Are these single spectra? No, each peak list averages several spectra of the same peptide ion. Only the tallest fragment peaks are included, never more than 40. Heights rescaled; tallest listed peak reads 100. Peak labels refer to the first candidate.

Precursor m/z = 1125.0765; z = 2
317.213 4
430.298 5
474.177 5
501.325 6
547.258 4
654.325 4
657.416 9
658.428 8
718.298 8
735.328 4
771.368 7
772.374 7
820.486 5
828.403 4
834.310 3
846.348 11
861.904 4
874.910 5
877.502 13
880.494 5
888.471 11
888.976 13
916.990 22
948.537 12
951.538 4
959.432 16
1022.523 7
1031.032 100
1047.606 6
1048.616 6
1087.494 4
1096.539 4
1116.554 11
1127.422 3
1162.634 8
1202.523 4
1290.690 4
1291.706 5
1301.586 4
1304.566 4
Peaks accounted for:
ion	m/z
y3 +AVK	317.213
y4 +L	430.298
y5 +A	501.325
y7 +GV	657.416
y8 +Y	820.486
y9 +G	877.502
y10 +A	948.537
y11 +V	1047.606
y12 +D	1162.634
y13 +Q	1290.690
y17++	888.471
y18++ +G	916.990
y20++ +PM	1031.032
y21++ +M	1096.539
b5	474.177
b7 +PF	718.298
b8 +Q	846.348
b9 +L	959.432
b10 +Q	1087.494
b11 +D	1202.523
b12 +V	1301.586
y20-NH3++	1022.523
prec-NH3++	1116.554
y7 M+1	658.428
y17++ M+1	888.976
y11 M+1	1048.616
y13 M+1	1291.706
Top candidate: GMPMGPFQLQDVAGYGVALAVK
Est. probability: 99%
Next best: none in contention
Modified residues: none
Bond coverage: 16 of 21
Residues whose order the peaks leave open: P3-M4, P6-F7, G16-V17, A20-K22

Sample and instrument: The sample was prepared from Zea mays. The technique used to fragment the peptides was CID.